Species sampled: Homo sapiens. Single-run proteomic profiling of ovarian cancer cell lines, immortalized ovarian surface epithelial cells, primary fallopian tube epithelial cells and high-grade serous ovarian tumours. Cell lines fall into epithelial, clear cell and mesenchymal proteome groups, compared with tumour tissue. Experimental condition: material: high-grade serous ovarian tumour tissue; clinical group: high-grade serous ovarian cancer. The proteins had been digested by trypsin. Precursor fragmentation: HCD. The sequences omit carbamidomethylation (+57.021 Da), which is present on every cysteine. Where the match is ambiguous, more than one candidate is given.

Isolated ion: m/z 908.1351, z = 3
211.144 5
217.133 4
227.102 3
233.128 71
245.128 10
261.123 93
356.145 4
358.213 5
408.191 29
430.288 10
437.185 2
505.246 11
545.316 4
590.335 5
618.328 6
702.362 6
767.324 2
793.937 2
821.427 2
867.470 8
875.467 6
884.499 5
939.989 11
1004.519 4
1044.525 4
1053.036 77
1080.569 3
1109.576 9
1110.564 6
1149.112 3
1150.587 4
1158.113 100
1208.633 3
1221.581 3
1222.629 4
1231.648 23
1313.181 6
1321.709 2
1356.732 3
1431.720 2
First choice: PYFPIPEEYTFIQNVPLEDRVR
Confidence: confident
PTMs: none | Mass error: +1.2 ppm | Share of listed intensity explained: 94% | Bond coverage: 12 of 21 | Species: Homo sapiens | Observed mass: 2721.383 Da | Order taken from the database: T10-V15, P16-E18, R20-R22
Matched peaks: 1158.113 is y19²⁺; 261.123 is b2; 1053.036 is y17²⁺; 233.128 is a2; 408.191 is b3; 1231.648 is y20²⁺; 505.246 is b4; 939.989 is y15²⁺; 430.288 is y3; 245.128 is int FP; 1109.576 is y18²⁺; 867.470 is y7-NH3; 1313.181 is y21²⁺; 875.467 is y14²⁺; 618.328 is b5; 884.499 is y7; 211.144 is int PI; 590.335 is a5; 358.213 is int FPI; 217.133 is int FP-CO; 1044.525 is y17-NH3²⁺; 545.316 is y4; 1222.629 is y20-H2O²⁺; 356.145 is int PEE; 1004.519 is y16²⁺; 227.102 is int PE; 1208.633 is y10-NH3; 821.427 is y20³⁺; 793.937 is y13²⁺; 767.324 is int PEEYTF